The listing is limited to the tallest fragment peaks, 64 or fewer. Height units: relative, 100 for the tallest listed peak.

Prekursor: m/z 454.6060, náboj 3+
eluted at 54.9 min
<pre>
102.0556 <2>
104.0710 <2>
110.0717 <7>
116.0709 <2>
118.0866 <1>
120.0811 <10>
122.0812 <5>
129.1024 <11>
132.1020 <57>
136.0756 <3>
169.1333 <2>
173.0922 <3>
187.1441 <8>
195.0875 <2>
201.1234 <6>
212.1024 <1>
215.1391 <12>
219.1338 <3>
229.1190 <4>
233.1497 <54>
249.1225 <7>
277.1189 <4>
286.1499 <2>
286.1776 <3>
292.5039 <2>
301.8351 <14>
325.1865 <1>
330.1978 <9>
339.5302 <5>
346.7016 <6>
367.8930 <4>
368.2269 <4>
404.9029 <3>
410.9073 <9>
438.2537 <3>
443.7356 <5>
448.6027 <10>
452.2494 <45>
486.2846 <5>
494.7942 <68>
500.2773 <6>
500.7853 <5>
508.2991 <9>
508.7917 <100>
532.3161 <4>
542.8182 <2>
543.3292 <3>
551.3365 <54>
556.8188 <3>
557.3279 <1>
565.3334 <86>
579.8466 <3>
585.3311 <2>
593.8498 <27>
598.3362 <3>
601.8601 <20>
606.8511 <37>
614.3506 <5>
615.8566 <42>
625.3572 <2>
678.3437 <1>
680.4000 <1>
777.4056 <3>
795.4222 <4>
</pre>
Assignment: REIRHPNIITL
Estimated probability: 99%
PTMs: none; Monoisotopic mass: 1360.7939 Da; Precursor mass error: +1.7 ppm; Explained intensity: 58%; Cleavages seen: 6 of 10; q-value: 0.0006; Protein match: Death-associated protein kinase 3 (DAPK3, O43293); Protein's organism: Homo sapiens; Precursor neutral mass: 1360.796 Da
Identified fragments: imm. E = 102.0556; imm. H = 110.0717; y_1 = 132.1020; int. PN = 212.1024; y_2-H2O = 215.1391; y_2 = 233.1497; b_2 = 286.1499; int. PNI = 325.1865; b_5²⁺ = 346.7016; b_7-NH3²⁺ = 443.7356; parent-H2O³⁺ = 448.6027; b_7²⁺ = 452.2494; b_8-NH3²⁺ = 500.2773; b_8²⁺ = 508.7917; b_9-NH3²⁺ = 556.8188; b_9²⁺ = 565.3334; b_10-H2O²⁺ = 606.8511; b_10²⁺ = 615.8566

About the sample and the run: Source species: Homo sapiens. The sample: strain: HMy2.C1R transfected with HLA-B*40:02; material: B lymphoblastoid cells; extract: HLA class I-bound peptides (W6/32 immunoaffinity, acid elution). No enzymatic digestion preceded the measurement of these peptides. The measurements used Q Exactive as the mass spectrometer and HCD for fragmentation.